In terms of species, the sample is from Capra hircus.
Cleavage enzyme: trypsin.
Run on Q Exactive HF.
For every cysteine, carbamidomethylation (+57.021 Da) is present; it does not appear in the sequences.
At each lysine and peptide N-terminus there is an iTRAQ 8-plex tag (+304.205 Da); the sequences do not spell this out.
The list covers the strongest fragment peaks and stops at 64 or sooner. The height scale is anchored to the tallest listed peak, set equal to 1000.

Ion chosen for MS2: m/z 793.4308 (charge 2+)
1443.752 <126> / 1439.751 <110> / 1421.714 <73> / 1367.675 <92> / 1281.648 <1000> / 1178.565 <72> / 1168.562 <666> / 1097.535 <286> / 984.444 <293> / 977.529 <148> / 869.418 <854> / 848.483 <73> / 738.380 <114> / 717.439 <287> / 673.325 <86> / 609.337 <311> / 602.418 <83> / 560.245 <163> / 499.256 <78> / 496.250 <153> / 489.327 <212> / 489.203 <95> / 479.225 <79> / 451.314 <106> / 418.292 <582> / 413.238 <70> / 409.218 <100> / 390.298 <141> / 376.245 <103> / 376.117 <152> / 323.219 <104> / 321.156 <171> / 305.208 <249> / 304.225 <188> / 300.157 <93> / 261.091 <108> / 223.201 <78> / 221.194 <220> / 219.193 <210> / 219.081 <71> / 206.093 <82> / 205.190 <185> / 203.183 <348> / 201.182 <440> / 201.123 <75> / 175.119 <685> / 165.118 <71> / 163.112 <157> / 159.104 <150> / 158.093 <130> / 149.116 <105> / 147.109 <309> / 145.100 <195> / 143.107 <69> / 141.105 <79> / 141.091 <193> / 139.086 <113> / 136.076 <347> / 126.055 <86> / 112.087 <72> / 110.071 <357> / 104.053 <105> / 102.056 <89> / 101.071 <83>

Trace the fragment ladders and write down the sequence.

In neutral form, the 2+ precursor at m/z 793.4308 has a mass of 1584.847 Da.

y series, reading in from the C-terminus, initial value water plus a proton (19.018):
y1 175.119: +156.101 = R
y3 409.218: +234.099 = a gap, perhaps A + Y, or F + S, or H + P
y4 496.250: +87.032 = S
y5 609.337: +113.087 = L/I
y6 738.380: +129.043 = E
y7 869.418: +131.038 = M
y8 984.444: +115.026 = D
y9 1097.535: +113.091 = L/I
y10 1168.562: +71.027 = A
MH+ exceeds the last y ion by 417.29, corresponding to L/I with the terminal +304.21

b series | from N-terminus | start H+ (1.007):
b1 418.292: +417.285 = L/I with the terminal +304.21
b2 489.327: +71.035 = A
b3 602.418: +113.091 = L/I
b4 717.439: +115.021 = D
b5 848.483: +131.044 = M
b6 977.529: +129.046 = E

Combined: LALDMELS{234.099}R. These steps give only the mass of each gap. I and L are not distinguished.

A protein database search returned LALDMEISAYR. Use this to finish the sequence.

The gap of 234.099 is AY, calculated 234.100.
The whole peptide comes to 1584.849 Da, against 1584.847 measured.

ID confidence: 99%
Interpreted peaks: y1 at 175.119, y3 at 409.218, y4 at 496.250, y5 at 609.337, y6 at 738.380, y7 at 869.418, y8 at 984.444, y9 at 1097.535, y10 at 1168.562, b1 at 418.292, b2 at 489.327, b3 at 602.418, b4 at 717.439, b5 at 848.483, b6 at 977.529, y1-NH3 at 158.093, y2-NH3 at 321.156, y4-NH3 at 479.225, a1 at 390.298, int. IS at 201.123, int. ME at 261.091, int. ALD at 300.157, int. DME at 376.117, int. LDME at 489.203, E immonium at 102.056, M immonium at 104.053, R-NH3 immonium at 112.087, Y immonium at 136.076